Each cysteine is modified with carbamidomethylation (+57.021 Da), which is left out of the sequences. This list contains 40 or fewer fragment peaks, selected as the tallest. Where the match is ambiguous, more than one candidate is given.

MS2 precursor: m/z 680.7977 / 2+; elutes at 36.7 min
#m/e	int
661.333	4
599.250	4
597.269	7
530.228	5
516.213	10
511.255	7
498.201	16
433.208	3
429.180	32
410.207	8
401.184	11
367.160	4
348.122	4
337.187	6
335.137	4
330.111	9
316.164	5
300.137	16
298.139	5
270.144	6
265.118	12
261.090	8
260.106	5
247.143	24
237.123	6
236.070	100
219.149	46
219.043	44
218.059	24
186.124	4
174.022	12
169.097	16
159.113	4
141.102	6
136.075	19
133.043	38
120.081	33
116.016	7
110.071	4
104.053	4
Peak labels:
104.053	imm M
120.081	imm F
133.043	imm C(cam)
136.075	imm Y
141.102	internal PA-CO
169.097	internal PA
218.059	y2-H2O
219.149	a2
236.070	y2
237.123	internal YT-CO
247.143	b2
260.106	internal VC
261.090	internal ME
265.118	internal YT
270.144	internal TPA
300.137	internal PAM
330.111	internal MES-H2O
335.137	y3
348.122	internal MES
401.184	internal TPAM
410.207	b3
429.180	internal PAME
433.208	internal YTPA
511.255	b4
516.213	internal PAMES
661.333	b6-H2O
Sequence: FVYTPAMESVCG (prob. 85%)
Monoisotopic mass: 1359.5839 Da
Precursor error: -2.2 ppm
Backbone bonds with an ion: 5 of 11
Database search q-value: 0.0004
Species: Homo sapiens
Observed mass: 1359.581 Da
Residues the ladder does not order: F1-V2, P5-S9, C11-G12

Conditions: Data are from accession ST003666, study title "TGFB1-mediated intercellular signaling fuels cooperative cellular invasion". Sample organism: Homo sapiens. Conditions of this sample: material: conditioned medium; strain: follower subpopulation. Enzyme: trypsin. Tandem mass spectra were obtained on Thermo Orbitrap Fusion Lumos Tribrid by means of HCD fragmentation.